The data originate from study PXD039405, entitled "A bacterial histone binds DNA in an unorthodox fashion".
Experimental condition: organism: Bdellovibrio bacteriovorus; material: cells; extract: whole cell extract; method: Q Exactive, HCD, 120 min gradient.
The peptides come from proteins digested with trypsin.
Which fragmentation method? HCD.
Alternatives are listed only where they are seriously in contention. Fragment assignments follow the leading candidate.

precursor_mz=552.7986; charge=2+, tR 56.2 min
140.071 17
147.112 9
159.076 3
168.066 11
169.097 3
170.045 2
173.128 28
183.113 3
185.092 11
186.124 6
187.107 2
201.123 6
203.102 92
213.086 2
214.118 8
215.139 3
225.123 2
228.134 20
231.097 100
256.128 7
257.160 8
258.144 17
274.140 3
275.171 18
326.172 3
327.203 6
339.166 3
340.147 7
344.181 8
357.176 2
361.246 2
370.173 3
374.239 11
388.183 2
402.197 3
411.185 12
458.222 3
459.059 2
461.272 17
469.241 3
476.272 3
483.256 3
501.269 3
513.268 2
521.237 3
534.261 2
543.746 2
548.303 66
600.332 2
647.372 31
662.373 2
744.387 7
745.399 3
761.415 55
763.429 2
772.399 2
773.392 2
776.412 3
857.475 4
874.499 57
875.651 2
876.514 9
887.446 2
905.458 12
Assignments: 231.097 = b2 | 203.102 = a2 | 548.303 = y5 | 874.499 = y8 | 761.415 = y7 | 647.372 = y6 | 228.134 = LN internal | 275.171 = y2 | 258.144 = y2-NH3 | 461.272 = y4 | 374.239 = y3 | 147.112 = y1 | 214.118 = NV internal | 257.160 = y2-H2O | 344.181 = b3 | 744.387 = y7-NH3 | 256.128 = VSS-H2O internal | 186.124 = NV-CO internal | 327.203 = LNV internal | 857.475 = y8-NH3 | 326.172 = b3-H2O | 458.222 = b4 | 402.197 = SSVQ internal | 274.140 = VSS internal | 339.166 = ELN-H2O internal | 169.097 = VS-H2O internal | 213.086 = b2-H2O | 187.107 = VS internal | 388.183 = NVSS internal | 357.176 = ELN internal
Peptide: TELNVSSVQK
How sure: near certain, 99%
Runners-up: none in contention
Theoretical neutral mass: 1103.5823 Da
Likely co-fragmented peptide: TVENSVDTLK/2 at m/z 553.29, with 201.123 = b2 | 361.246 = y3 | 476.272 = y4 | 662.373 = y6 | 776.412 = y7 | 905.458 = y8